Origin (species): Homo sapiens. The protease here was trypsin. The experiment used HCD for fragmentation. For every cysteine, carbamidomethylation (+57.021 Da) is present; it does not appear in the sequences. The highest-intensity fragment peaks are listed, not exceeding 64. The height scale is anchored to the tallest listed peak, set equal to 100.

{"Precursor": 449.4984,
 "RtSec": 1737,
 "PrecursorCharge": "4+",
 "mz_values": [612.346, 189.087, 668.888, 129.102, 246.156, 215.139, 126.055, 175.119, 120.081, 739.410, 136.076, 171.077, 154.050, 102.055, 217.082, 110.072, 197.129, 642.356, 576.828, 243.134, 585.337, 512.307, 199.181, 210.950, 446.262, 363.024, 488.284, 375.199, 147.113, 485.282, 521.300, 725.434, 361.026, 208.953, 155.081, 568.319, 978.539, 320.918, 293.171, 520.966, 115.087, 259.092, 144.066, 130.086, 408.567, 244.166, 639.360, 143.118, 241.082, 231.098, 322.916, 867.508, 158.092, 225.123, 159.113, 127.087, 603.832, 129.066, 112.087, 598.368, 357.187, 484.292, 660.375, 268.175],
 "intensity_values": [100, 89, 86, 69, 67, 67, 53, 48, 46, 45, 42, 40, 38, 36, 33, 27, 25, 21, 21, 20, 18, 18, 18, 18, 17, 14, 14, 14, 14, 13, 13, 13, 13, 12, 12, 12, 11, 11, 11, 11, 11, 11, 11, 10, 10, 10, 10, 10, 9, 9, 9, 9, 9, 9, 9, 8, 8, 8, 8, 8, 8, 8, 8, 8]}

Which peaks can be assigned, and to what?
imm E at 102.055, imm R-NH3 at 112.087, int PG-CO at 127.087, int PG at 155.081, y_1-NH3 at 158.092, y_1 at 175.119, a_2 at 189.087, int EL-CO at 215.139, b_2 at 217.082, int EL-H2O at 225.123, int EE-CO at 231.098, int EE-H2O at 241.082, int EL at 243.134, y_2 at 246.156, int EE at 259.092, y_5^2+ at 293.171, y_3-H2O at 357.187, y_3 at 375.199, y_11^3+ at 408.567, y_12^3+ at 446.262, int AERK at 485.282, y_4 at 488.284, y_9^2+ at 512.307, y_10^2+ at 576.828, y_5 at 585.337, y_11-NH3^2+ at 603.832, y_11^2+ at 612.346, y_6 at 642.356, y_12-NH3^2+ at 660.375, y_12^2+ at 668.888, y_13^2+ at 725.434, y_7 at 739.410, y_8 at 867.508

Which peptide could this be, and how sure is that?
1) SEELLAERKPGPLEAR [very strong, 99%]